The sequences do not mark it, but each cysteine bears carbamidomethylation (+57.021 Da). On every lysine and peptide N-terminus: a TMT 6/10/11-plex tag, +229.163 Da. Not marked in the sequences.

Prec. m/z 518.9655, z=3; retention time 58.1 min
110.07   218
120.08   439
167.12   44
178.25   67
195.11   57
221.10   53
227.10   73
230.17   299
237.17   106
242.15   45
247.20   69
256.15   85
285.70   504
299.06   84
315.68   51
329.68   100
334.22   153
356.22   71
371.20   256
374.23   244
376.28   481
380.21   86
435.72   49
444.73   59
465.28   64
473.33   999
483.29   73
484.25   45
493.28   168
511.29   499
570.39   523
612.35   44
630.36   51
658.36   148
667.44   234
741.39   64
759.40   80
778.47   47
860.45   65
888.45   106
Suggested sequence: no reliable match
Observed mass: 1553.875 Da

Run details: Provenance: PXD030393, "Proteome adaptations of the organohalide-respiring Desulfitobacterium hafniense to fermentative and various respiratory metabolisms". In terms of species, the sample is from Desulfitobacterium hafniense DCB-2. Experimental condition: strain: DCB-2; material: cells; extract: OFF-Gel peptide fraction; fraction: 09. Enzymatic digestion was performed using trypsin. Note that the data were acquired on Orbitrap Fusion Lumos with HCD fragmentation.